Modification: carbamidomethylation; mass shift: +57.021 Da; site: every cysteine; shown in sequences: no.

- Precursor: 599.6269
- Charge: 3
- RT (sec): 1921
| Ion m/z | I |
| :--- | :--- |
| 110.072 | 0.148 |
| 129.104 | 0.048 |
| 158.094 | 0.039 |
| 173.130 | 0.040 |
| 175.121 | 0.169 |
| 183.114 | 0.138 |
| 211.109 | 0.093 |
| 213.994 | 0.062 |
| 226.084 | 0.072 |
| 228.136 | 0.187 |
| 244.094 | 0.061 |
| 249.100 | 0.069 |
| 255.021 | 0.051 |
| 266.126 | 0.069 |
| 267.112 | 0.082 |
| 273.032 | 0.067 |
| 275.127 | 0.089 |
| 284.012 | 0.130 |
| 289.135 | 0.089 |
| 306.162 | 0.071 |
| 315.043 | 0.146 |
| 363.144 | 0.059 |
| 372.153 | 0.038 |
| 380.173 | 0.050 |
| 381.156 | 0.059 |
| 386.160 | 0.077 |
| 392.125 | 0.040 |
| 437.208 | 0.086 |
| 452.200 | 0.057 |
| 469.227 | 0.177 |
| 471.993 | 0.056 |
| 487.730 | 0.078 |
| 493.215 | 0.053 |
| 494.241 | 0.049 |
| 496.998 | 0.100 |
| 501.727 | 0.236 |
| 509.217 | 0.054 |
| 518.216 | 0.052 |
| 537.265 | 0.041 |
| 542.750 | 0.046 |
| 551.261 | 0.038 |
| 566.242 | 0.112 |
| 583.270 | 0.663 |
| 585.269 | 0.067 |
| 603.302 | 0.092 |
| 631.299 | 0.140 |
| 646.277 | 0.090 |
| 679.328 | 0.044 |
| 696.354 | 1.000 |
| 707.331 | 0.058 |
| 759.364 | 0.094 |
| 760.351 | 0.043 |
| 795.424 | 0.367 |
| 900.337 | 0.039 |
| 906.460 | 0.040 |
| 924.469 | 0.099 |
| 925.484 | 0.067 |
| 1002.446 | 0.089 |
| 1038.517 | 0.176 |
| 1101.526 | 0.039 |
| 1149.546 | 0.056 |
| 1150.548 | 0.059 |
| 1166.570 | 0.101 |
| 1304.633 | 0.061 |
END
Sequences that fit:
1. LNEHHQNEVINYMR, probability 0.99
Molecular formula: C76H117N25O24S | Error: +9.2 ppm | Matched intensity: 78% | Source protein: Leucine zipper transcription factor-like protein 1 (LZTFL1, Q9NQ48) | Order not fixed by the main ion series: L1-N2, E3-H4
Peak assignments:
110.072	H immonium
158.094	y1-NH3
175.121	y1
211.109	b2-NH3
226.084	int(NE-H2O)
228.136	b2
244.094	int(NE)
249.100	int(EH-H2O)
266.126	int(HQ)
267.112	int(EH)
275.127	int(HH)
289.135	y2-NH3
306.162	y2
363.144	int(NEH-H2O)
372.153	int(QNE)
380.173	int(HQN)
381.156	int(NEH)
437.208	b7++
452.200	y3-NH3
469.227	y3
493.215	b8-NH3++
494.241	b4
501.727	b8++
509.217	int(HQNE)
518.216	int(NEHH)
542.750	b9-NH3++
551.261	b9++
566.242	y4-NH3
583.270	y4
603.302	a5
631.299	b5
679.328	y5-NH3
696.354	y5
759.364	b6
795.424	y6
906.460	y7-H2O
924.469	y7
1002.446	b8
1038.517	y8
1101.526	b9
1149.546	y9-NH3
1150.548	y9-NH3 13C
1166.570	y9

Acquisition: Sampled organism(s): Homo sapiens. How were the ions fragmented? By HCD.